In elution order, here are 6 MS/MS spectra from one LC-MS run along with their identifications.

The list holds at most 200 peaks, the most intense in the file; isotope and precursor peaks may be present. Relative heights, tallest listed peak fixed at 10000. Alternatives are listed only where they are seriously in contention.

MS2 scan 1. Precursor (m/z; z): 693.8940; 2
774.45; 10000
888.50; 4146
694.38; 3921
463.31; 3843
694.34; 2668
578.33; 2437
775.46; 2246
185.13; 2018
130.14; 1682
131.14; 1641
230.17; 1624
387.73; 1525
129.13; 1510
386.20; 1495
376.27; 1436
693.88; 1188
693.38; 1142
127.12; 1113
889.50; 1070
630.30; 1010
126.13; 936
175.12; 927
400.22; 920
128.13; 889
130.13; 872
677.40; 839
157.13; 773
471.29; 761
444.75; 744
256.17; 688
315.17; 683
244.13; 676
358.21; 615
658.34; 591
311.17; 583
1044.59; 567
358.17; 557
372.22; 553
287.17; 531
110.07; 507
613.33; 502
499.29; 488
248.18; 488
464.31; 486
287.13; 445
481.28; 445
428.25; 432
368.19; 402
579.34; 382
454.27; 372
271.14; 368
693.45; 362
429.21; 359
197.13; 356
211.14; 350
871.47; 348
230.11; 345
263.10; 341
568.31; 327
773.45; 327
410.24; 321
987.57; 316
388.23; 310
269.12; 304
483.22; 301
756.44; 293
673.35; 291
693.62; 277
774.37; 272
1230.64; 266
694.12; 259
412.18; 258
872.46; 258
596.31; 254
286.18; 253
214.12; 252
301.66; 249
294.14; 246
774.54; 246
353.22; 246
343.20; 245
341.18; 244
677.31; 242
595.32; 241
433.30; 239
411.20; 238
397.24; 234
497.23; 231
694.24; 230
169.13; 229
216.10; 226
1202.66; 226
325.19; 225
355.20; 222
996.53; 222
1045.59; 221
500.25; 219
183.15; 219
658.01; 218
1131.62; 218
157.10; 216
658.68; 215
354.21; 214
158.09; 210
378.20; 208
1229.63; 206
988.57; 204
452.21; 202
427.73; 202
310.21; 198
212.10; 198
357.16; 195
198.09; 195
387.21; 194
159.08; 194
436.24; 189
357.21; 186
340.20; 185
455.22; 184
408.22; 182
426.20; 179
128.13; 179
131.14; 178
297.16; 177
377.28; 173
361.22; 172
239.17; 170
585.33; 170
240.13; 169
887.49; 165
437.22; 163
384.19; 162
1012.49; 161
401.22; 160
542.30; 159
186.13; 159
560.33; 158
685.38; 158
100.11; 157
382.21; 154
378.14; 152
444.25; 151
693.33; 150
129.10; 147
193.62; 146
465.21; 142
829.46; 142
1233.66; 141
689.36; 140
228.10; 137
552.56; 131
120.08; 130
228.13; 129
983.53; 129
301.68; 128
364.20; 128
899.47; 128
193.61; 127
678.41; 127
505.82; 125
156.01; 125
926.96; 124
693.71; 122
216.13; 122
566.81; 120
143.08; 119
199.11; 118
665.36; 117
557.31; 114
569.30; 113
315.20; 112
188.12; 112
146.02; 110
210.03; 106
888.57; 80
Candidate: IAASGVNPVDSK[TMT6plex] (0.99)
Calculated monoisotopic mass: 1385.7717 Da
Observed mass: 1385.773 Da
Interpreted peaks:
y_5: 774.45
y_6: 888.50
y_2: 463.31
y_3: 578.33
y_5 isotope: 775.46
b_2: 185.13
reporter ion: 130.14
reporter ion: 131.14
whole tag: 230.17
reporter ion: 129.13
y_1: 376.27
reporter ion: 127.12
y_6 isotope: 889.50
reporter ion: 126.13
b_5: 400.22
reporter ion: 128.13
reporter ion: 130.13
y_4: 677.40
a_2: 157.13
a_6: 471.29
y_6^2+: 444.75
b_3: 256.17
int(ASGV): 315.17
int(SGV): 244.13
int(VNP): 311.17
y_8: 1044.59
int(SGVN): 358.17
a_5: 372.22
b_7: 613.33
b_6: 499.29
y_2 isotope: 464.31
int(AASG): 287.13
b_6-H2O: 481.28
int(GVNP): 368.19
y_3 isotope: 579.34
int(GVN): 271.14
int(PV): 197.13
y_6-NH3: 871.47
int(AAS): 230.11
int(VNPV): 410.24
y_7: 987.57
y_5-H2O: 756.44
b_7-NH3: 596.31
int(VN): 214.12
b_4: 343.20
b_7-H2O: 595.32
int(PV-CO): 169.13
int(ASG): 216.10
y_10: 1202.66
b_4-H2O: 325.19
y_8 isotope: 1045.59
y_9: 1131.62
int(GV): 157.10
y_7 isotope: 988.57
int(NP): 212.10
int(ASG-H2O): 198.09
int(AS): 159.08
y_6-NH3^2+: 436.24
int(NPVD): 426.20
reporter ion: 128.13
reporter ion: 131.14
y_1 isotope: 377.28
a_7: 585.33
b_5 isotope: 401.22
b_2 isotope: 186.13
y_3-H2O: 560.33
p-NH3^2+: 685.38
b_5-H2O: 382.21
int(GV-CO): 129.10
y_4 isotope: 678.41
int(AA): 143.08
y_9-H2O^2+: 557.31
a_4: 315.20

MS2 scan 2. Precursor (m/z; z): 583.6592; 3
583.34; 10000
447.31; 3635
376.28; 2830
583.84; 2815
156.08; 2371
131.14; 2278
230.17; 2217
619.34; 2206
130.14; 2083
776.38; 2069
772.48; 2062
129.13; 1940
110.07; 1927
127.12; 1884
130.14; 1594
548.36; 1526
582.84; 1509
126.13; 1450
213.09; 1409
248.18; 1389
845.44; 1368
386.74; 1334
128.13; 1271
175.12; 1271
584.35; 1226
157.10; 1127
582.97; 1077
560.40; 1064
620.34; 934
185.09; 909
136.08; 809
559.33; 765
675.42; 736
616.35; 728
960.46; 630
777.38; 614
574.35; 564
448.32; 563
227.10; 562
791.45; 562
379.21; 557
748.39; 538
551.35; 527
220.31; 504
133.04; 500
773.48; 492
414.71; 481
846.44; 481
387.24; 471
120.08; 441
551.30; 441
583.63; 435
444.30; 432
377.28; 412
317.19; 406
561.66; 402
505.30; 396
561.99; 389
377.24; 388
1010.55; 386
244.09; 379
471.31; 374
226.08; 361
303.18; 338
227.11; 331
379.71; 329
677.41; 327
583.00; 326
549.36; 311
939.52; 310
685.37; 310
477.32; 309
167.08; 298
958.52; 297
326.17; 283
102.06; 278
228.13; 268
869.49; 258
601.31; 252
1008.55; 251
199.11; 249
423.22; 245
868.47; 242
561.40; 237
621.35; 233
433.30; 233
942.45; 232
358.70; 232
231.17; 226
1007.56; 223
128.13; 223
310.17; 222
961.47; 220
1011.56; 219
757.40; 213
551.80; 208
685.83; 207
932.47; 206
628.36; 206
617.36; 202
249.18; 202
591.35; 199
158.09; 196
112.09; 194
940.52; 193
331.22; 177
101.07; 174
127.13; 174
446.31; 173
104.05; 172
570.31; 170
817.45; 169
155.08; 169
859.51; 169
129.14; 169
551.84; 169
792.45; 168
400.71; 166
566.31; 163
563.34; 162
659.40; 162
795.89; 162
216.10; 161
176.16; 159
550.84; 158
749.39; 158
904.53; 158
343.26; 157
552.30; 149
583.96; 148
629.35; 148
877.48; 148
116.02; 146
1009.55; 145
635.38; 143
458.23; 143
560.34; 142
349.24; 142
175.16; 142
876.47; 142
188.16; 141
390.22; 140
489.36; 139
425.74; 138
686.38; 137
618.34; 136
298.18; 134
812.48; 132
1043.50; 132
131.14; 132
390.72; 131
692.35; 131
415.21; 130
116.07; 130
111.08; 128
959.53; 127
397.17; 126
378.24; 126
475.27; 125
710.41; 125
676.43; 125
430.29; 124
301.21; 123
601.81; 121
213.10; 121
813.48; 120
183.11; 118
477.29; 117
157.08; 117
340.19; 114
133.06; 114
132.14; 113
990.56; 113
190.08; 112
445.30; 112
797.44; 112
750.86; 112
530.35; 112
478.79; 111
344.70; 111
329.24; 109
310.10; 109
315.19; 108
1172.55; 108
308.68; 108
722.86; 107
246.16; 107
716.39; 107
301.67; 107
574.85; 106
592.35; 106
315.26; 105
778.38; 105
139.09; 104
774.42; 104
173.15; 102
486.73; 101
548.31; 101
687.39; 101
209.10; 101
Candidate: [TMT6plex]-FQNPELNETAK[TMT6plex] (0.99)
Calculated monoisotopic mass: 1747.9510 Da
Observed mass: 1747.956 Da
Interpreted peaks:
y_2: 447.31
y_1: 376.28
reporter ion: 131.14
whole tag: 230.17
b_3: 619.34
reporter ion: 130.14
reporter ion: 129.13
reporter ion: 127.12
reporter ion: 130.14
y_3: 548.36
reporter ion: 126.13
b_5: 845.44
reporter ion: 128.13
b_3 isotope: 620.34
y_2 isotope: 448.32
y_5: 791.45
b_5 isotope: 846.44
imm. F: 120.08
y_1 isotope: 377.28
b_2: 505.30
b_1: 377.24
y_4: 677.41
y_3 isotope: 549.36
b_6: 958.52
imm. E: 102.06
b_3 2nd isotope: 621.35
whole tag isotope: 231.17
reporter ion: 128.13
a_3: 591.35
imm. Q: 101.07
reporter ion: 127.13
a_5: 817.45
reporter ion: 129.14
y_5 isotope: 792.45
y_4-H2O: 659.40
y_6: 904.53
int(LNET): 458.23
a_1: 349.24
reporter ion: 131.14
b_6 isotope: 959.53
b_1 isotope: 378.24
y_2-NH3: 430.29
int(PEL): 340.19
reporter ion isotope: 132.14
y_3-H2O: 530.35
b_4: 716.39
a_3 isotope: 592.35
y_5-NH3: 774.42

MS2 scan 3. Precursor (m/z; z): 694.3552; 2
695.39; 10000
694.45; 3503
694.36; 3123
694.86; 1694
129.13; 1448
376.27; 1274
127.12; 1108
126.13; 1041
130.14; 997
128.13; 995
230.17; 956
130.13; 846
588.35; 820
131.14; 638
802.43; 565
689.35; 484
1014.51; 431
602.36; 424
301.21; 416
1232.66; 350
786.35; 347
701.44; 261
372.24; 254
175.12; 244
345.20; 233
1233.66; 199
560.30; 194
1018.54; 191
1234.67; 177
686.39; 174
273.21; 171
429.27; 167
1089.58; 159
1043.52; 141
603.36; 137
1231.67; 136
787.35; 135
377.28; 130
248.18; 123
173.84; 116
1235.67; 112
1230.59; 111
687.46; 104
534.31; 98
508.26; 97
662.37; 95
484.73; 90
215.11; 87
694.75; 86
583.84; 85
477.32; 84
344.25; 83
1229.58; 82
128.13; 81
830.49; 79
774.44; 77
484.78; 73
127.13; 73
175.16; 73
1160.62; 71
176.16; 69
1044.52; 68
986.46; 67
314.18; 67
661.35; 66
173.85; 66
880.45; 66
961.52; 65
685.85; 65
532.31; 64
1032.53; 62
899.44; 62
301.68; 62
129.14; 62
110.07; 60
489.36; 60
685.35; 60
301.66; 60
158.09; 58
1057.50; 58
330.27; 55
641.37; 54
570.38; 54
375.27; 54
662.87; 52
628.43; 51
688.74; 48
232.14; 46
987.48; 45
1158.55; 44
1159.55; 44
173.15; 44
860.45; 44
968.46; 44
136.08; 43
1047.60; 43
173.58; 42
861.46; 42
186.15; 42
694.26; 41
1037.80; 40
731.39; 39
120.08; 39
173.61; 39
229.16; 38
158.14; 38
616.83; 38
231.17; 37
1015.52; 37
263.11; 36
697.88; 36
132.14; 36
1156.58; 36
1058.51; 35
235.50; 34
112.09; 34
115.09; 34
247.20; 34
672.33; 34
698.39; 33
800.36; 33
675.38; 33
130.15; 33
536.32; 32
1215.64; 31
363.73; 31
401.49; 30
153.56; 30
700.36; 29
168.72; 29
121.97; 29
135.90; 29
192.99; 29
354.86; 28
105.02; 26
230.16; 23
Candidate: [TMT6plex]-DYYDLSAVGR (0.99)
Calculated monoisotopic mass: 1386.6982 Da
Observed mass: 1386.696 Da
Interpreted peaks:
p^2+: 694.36
p^2+ isotope: 694.86
reporter ion: 129.13
reporter ion: 127.12
reporter ion: 126.13
reporter ion: 130.14
reporter ion: 128.13
whole tag: 230.17
reporter ion: 130.13
reporter ion: 131.14
y_6: 602.36
b_4: 786.35
y_1: 175.12
b_1: 345.20
y_9: 1043.52
y_6 isotope: 603.36
b_4 isotope: 787.35
b_2: 508.26
y_2-NH3: 215.11
reporter ion: 128.13
reporter ion: 127.13
y_9 isotope: 1044.52
b_6: 986.46
y_3-NH3: 314.18
y_8: 880.45
p-H2O^2+ isotope: 685.85
b_5: 899.44
reporter ion: 129.14
p-H2O^2+: 685.35
y_1-NH3: 158.09
b_7: 1057.50
y_2: 232.14
b_6 isotope: 987.48
b_6-H2O: 968.46
imm. Y: 136.08
whole tag isotope: 231.17
reporter ion isotope: 132.14
b_8: 1156.58
b_7 isotope: 1058.51
imm. R-NH3: 112.09
reporter ion: 130.15
y_7-NH3: 700.36

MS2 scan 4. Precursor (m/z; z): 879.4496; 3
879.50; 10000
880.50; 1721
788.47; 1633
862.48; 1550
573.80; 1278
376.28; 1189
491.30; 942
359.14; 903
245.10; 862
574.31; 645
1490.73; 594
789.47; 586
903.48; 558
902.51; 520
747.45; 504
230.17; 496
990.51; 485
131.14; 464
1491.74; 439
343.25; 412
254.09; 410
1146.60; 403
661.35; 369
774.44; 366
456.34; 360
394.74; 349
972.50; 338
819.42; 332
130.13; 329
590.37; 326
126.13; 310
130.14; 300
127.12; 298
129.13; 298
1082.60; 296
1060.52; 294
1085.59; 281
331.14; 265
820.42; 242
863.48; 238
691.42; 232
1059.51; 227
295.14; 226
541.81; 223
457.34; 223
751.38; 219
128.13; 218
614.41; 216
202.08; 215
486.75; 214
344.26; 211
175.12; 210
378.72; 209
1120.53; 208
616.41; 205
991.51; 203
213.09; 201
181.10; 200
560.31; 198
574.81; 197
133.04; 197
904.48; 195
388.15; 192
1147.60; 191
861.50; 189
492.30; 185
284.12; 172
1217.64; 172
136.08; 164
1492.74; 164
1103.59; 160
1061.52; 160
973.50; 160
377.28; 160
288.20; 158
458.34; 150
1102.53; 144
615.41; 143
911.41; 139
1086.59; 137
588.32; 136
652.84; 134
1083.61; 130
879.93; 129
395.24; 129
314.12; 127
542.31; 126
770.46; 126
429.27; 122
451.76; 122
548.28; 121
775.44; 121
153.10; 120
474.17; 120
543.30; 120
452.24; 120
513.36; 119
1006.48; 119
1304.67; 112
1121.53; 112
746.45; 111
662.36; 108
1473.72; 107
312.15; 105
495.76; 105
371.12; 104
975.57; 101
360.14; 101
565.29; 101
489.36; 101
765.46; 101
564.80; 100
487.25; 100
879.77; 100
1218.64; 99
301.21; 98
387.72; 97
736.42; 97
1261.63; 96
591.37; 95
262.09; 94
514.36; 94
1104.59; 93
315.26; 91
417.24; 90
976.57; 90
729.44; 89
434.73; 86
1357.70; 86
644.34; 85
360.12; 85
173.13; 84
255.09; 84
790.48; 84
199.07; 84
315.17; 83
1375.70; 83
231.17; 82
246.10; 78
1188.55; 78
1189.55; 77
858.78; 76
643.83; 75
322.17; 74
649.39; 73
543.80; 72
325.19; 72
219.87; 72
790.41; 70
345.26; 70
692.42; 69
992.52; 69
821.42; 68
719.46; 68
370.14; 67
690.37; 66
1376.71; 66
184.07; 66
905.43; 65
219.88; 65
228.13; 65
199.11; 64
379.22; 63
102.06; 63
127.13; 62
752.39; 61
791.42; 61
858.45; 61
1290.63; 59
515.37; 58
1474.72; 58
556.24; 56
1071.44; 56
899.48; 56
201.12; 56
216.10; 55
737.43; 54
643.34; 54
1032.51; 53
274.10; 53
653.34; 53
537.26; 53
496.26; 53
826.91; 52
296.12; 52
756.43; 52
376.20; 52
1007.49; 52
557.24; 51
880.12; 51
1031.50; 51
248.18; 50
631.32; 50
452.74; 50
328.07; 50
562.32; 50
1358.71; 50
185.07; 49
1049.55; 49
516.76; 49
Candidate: [TMT6plex]-AQMTLESINSADPM[Oxidation]NPTVDK[TMT6plex] (0.98)
Calculated monoisotopic mass: 2635.3239 Da
Observed mass: 2635.327 Da
Interpreted peaks:
y_5: 788.47
y_8^2+: 573.80
y_1: 376.28
y_2: 491.30
int(PM[Oxidation]N): 359.14
int(PM[Oxidation]): 245.10
y_8^2+ isotope: 574.31
b_12: 1490.73
y_5 isotope: 789.47
b_6: 903.48
y_6: 902.51
whole tag: 230.17
b_7: 990.51
reporter ion: 131.14
b_12 isotope: 1491.74
y_8: 1146.60
b_4: 661.35
b_5: 774.44
y_5^2+: 394.74
b_7-H2O: 972.50
reporter ion: 130.13
y_3: 590.37
reporter ion: 126.13
reporter ion: 130.14
reporter ion: 127.12
reporter ion: 129.13
y_8-CH4SO: 1082.60
b_8-H2O: 1085.59
y_4: 691.42
y_8-CH4SO^2+: 541.81
reporter ion: 128.13
int(NS): 202.08
b_7 isotope: 991.51
int(DP): 213.09
int(PT-H2O): 181.10
b_3: 560.31
y_8^2+ 2nd isotope: 574.81
b_6 isotope: 904.48
int(NSAD): 388.15
y_8 isotope: 1147.60
y_2 isotope: 492.30
int(ADP): 284.12
b_9: 1217.64
b_12 2nd isotope: 1492.74
b_8: 1103.59
b_7-H2O isotope: 973.50
y_1 isotope: 377.28
b_8-H2O isotope: 1086.59
y_8-CH4SO isotope: 1083.61
y_5^2+ isotope: 395.24
y_8-CH4SO^2+ isotope: 542.31
y_5-H2O: 770.46
b_2: 429.27
y_6^2+: 451.76
b_5 isotope: 775.44
int(DPM[Oxidation]N): 474.17
b_10: 1304.67
b_4 isotope: 662.36
b_12-NH3: 1473.72
int(PM[Oxidation]N) isotope: 360.14
y_8-NH3^2+: 565.29
y_8-H2O^2+: 564.80
b_9 isotope: 1218.64
b_1: 301.21
y_9: 1261.63
y_3 isotope: 591.37
int(M[Oxidation]N): 262.09
b_8 isotope: 1104.59
b_11-H2O: 1357.70
int(SI-CO): 173.13
y_5 2nd isotope: 790.48
int(SIN): 315.17
b_11: 1375.70
whole tag isotope: 231.17
int(PM[Oxidation]) isotope: 246.10
y_4 isotope: 692.42
b_7 2nd isotope: 992.52
b_11 isotope: 1376.71
int(NS-H2O): 184.07
int(IN): 228.13
int(PT): 199.11
imm. E: 102.06
reporter ion: 127.13
b_12-NH3 isotope: 1474.72
int(SI): 201.12
b_4-H2O: 643.34
int(SAD): 274.10
b_5-H2O: 756.43
int(PM[Oxidation]NPT): 557.24
y_9^2+: 631.32
b_11-H2O isotope: 1358.71
y_7: 1049.55
y_7-NH3^2+: 516.76

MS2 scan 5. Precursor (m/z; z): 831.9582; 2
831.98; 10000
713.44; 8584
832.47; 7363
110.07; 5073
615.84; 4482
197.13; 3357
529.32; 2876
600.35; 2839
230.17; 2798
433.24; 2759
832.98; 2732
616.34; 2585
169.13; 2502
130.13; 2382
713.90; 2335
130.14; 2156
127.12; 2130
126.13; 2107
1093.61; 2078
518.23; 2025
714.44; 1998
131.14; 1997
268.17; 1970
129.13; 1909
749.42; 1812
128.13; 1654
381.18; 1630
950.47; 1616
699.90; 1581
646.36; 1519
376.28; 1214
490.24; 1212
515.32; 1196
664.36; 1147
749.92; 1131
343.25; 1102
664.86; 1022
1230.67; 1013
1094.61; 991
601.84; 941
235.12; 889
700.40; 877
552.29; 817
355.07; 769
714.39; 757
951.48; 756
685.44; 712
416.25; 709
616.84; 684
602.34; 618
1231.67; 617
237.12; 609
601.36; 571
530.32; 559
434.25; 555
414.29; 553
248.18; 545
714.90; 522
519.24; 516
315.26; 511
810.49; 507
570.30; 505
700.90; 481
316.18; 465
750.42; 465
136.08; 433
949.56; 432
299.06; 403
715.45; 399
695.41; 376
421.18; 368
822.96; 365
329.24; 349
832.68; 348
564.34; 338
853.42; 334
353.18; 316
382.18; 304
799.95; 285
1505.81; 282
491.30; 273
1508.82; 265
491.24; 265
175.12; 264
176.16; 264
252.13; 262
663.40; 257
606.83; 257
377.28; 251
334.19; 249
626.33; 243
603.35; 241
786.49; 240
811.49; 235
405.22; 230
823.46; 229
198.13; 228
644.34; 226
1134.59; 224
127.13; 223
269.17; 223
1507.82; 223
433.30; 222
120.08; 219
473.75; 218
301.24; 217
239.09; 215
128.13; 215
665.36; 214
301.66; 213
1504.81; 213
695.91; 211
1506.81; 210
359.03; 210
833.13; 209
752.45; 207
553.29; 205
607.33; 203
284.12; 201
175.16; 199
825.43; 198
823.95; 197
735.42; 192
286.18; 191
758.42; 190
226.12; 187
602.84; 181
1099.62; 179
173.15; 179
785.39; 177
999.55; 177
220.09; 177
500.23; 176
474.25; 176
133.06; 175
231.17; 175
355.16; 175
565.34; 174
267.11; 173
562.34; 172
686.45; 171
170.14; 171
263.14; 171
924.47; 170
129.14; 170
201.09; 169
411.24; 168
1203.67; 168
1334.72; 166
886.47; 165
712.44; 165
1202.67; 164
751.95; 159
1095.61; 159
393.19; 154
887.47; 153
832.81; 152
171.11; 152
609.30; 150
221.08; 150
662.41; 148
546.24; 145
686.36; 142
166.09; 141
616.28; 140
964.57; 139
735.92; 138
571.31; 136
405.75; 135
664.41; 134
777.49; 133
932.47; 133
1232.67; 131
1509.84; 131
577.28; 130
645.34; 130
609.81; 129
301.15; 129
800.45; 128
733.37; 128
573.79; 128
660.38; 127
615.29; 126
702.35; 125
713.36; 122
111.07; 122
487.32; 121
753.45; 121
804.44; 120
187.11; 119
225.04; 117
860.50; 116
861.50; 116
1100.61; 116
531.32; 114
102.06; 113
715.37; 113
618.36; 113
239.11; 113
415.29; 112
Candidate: [TMT6plex]-LADALPPGEHPVAF (0.99)
Calculated monoisotopic mass: 1661.8980 Da
Observed mass: 1661.902 Da
Interpreted peaks:
b_5: 713.44
imm. H: 110.07
b_10^2+: 615.84
int(PV): 197.13
b_3: 529.32
b_4: 600.35
whole tag: 230.17
y_4: 433.24
b_10^2+ isotope: 616.34
int(PV-CO): 169.13
reporter ion: 130.13
b_12^2+: 713.90
reporter ion: 130.14
reporter ion: 127.12
reporter ion: 126.13
b_9: 1093.61
int(PPGEH): 518.23
b_5 isotope: 714.44
reporter ion: 131.14
int(PVA): 268.17
reporter ion: 129.13
b_13^2+: 749.42
reporter ion: 128.13
int(PPGE): 381.18
y_9: 950.47
b_11^2+: 664.36
b_13^2+ isotope: 749.92
b_1: 343.25
b_11^2+ isotope: 664.86
b_10: 1230.67
b_9 isotope: 1094.61
int(HP): 235.12
y_9 isotope: 951.48
a_5: 685.44
b_10^2+ 2nd isotope: 616.84
b_10 isotope: 1231.67
y_2: 237.12
b_4 isotope: 601.36
b_3 isotope: 530.32
y_4 isotope: 434.25
b_2: 414.29
int(PPGEH) isotope: 519.24
a_1: 315.26
b_6: 810.49
y_5: 570.30
b_13^2+ 2nd isotope: 750.42
b_5 2nd isotope: 715.45
int(PGEH): 421.18
y_8: 853.42
int(PPGE) isotope: 382.18
int(PPG): 252.13
b_10-H2O^2+: 606.83
int(HPV): 334.19
b_6 isotope: 811.49
int(HPVA): 405.22
int(PV) isotope: 198.13
y_11: 1134.59
reporter ion: 127.13
int(PVA) isotope: 269.17
imm. F: 120.08
reporter ion: 128.13
b_11^2+ 2nd isotope: 665.36
b_10-H2O^2+ isotope: 607.33
int(PGE): 284.12
whole tag isotope: 231.17
int(EH): 267.11
a_5 isotope: 686.45
int(PV-CO) isotope: 170.14
reporter ion: 129.14
a_10 isotope: 1203.67
a_10: 1202.67
b_9 2nd isotope: 1095.61
int(VA): 171.11
y_1: 166.09
b_8: 964.57
y_5 isotope: 571.31
b_10 2nd isotope: 1232.67
int(PPGEHP): 615.29
imm. H isotope: 111.07
b_3 2nd isotope: 531.32
imm. E: 102.06
int(EH-CO): 239.11
b_2 isotope: 415.29

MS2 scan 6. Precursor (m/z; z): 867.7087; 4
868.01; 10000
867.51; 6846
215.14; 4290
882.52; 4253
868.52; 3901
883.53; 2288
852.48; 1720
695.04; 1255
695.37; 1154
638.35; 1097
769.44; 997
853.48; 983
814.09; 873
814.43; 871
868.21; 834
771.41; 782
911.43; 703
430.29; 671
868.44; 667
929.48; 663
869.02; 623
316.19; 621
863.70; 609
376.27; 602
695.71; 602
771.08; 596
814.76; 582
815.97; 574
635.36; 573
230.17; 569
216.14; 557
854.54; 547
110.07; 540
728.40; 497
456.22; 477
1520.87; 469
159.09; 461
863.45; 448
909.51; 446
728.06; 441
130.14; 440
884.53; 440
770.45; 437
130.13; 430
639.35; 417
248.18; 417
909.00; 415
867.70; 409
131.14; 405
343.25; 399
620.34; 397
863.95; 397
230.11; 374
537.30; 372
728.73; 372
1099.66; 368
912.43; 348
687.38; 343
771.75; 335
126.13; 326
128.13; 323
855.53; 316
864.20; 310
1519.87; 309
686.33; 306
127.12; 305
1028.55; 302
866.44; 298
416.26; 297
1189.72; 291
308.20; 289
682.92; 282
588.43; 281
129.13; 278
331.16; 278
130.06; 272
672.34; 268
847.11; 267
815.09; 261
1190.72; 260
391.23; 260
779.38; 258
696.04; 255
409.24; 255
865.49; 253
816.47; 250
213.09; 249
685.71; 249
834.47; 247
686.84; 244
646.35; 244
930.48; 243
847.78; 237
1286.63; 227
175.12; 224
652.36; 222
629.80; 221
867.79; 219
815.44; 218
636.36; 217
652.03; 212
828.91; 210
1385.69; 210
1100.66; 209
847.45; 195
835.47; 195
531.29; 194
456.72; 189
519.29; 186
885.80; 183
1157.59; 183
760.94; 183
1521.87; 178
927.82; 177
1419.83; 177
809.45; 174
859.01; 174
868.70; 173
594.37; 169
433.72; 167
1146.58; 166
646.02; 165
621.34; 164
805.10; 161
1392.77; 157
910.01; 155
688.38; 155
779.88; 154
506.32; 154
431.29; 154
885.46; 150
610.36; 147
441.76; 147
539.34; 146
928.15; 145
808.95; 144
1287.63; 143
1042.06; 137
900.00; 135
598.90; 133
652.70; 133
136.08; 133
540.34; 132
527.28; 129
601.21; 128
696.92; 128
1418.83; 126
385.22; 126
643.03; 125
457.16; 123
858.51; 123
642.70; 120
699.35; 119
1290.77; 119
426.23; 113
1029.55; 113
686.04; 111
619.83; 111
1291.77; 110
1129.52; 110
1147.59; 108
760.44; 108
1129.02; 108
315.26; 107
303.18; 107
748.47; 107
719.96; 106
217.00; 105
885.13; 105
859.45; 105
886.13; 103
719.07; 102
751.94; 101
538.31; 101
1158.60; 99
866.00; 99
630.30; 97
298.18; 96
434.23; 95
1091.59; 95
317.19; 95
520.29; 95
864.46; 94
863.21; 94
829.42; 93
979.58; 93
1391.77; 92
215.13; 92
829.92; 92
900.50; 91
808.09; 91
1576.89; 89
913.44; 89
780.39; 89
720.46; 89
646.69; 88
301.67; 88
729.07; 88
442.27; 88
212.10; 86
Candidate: [TMT6plex]-ARAISGQVASSVEELSHEVEEVNQGVDIQR as its M+2 isotope (0.90)
Calculated monoisotopic mass: 3464.7698 Da
Observed mass: 3466.806 Da (M+2 peak)
Interpreted peaks:
y_8: 929.48
whole tag: 230.17
imm. H: 110.07
reporter ion: 130.14
reporter ion: 130.13
reporter ion: 131.14
y_6: 687.38
reporter ion: 126.13
reporter ion: 128.13
reporter ion: 127.12
y_9: 1028.55
y_3: 416.26
reporter ion: 129.13
y_8 isotope: 930.48
y_11: 1286.63
y_1: 175.12
y_12: 1385.69
y_4: 531.29
y_10: 1157.59
b_20-NH3^2+: 1146.58
y_11 isotope: 1287.63
y_9 isotope: 1029.55
y_2: 303.18
y_10 isotope: 1158.60

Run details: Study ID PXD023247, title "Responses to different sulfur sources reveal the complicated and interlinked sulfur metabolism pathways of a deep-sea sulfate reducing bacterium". Sample organism: Oceanidesulfovibrio marinus. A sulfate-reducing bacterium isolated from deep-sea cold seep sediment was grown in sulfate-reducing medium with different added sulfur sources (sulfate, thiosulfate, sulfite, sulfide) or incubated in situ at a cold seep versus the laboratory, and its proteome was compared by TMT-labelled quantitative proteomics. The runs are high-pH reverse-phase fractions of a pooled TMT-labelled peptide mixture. Recorded for this sample: run type: fraction series; strain: CS1; material: cells. Digestion enzyme: trypsin. Run on Q Exactive Plus, fragmented with HCD.